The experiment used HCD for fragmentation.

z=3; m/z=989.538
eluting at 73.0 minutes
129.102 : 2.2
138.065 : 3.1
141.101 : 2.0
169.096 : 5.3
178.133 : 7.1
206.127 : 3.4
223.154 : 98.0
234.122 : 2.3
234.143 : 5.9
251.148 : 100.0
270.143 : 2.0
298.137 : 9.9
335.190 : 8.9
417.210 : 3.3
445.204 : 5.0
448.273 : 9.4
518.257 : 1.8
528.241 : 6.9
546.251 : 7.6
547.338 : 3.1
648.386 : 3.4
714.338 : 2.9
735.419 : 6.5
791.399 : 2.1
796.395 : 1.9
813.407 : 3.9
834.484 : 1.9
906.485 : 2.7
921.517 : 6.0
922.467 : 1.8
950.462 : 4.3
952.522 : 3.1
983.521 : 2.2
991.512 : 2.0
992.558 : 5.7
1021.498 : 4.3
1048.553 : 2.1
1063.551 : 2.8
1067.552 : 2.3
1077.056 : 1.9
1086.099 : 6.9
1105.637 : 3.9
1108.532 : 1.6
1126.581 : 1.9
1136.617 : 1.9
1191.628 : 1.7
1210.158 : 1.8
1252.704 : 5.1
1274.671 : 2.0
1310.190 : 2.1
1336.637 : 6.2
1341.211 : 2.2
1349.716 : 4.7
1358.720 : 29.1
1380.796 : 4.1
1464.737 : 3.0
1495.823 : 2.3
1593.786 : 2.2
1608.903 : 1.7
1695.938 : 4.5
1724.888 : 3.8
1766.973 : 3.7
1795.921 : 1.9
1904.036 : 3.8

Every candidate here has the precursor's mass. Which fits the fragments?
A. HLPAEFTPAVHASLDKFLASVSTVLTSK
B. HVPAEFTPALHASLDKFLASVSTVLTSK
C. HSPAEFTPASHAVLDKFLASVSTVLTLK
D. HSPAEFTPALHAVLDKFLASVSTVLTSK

A. b and y ion matches: 27 for A, 20 for B, 0 for C and 14 for D.

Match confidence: very high
Assignments: {"234.143": "y2", "335.190": "y3", "448.273": "y4", "547.338": "y5", "648.386": "y6", "735.419": "y7", "834.484": "y8", "921.517": "y9", "992.558": "y10", "1105.637": "y11", "1252.704": "y12", "1380.796": "y13", "1495.823": "y14", "1608.903": "y15", "1695.938": "y16", "1766.973": "y17", "1904.036": "y18", "952.522": "y18^2", "1086.099": "y21^2", "1136.617": "y22^2", "1210.158": "y23^2", "1274.671": "y24^2", "1310.190": "y25^2", "1358.720": "y26^2", "251.148": "b2", "796.395": "b7", "1063.551": "b10", "129.102": "y1-18", "1349.716": "y26-18^2", "922.467": "b17-18^2", "223.154": "a2", "983.521": "precursor-18^3", "141.101": "internal PA-28", "169.096": "internal PA", "270.143": "internal TPA", "298.137": "internal PAE", "417.210": "internal FTPA", "445.204": "internal PAEF", "546.251": "internal PAEFT"}